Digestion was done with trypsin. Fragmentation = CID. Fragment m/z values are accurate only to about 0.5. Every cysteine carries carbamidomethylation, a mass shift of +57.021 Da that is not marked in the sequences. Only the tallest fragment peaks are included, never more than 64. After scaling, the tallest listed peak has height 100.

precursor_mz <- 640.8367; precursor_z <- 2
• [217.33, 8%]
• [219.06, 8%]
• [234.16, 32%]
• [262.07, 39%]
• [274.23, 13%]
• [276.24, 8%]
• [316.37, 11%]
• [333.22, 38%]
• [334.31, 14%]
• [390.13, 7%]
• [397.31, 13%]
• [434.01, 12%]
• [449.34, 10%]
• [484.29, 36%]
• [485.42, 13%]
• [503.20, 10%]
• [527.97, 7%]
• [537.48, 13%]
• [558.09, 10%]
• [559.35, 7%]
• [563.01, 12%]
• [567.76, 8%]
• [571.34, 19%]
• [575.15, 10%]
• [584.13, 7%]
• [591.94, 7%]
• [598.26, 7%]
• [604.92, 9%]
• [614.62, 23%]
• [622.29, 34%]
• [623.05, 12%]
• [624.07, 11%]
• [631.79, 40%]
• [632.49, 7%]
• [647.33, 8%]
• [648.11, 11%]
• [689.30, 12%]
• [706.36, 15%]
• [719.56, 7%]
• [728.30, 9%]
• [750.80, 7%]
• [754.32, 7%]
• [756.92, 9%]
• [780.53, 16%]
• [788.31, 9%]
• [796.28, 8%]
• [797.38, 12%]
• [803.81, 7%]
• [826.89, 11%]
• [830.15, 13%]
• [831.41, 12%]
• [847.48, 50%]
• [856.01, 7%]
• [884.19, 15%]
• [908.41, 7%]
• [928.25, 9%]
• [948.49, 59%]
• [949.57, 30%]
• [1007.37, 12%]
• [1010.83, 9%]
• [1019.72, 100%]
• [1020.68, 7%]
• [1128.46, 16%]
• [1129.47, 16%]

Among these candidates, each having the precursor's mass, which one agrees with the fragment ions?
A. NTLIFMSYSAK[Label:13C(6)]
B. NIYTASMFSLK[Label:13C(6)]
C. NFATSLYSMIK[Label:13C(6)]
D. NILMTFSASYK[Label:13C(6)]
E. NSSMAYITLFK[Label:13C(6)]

C. b and y ions matched to peaks: 2 for A, 6 for B, 13 for C, 3 for D and 2 for E.

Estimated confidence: 0.99
Fragment matches:
a2 234.16
b2 262.07
b3 333.22
y3 397.31
y4 484.29
y4 13C 485.42
b5-H2O 503.20
precursor-H2O(2+) 631.79
y5 647.33
b7 797.38
y7 847.48
y8 948.49
y8 13C 949.57
y9 1019.72
y9 13C 1020.68
b10 1128.46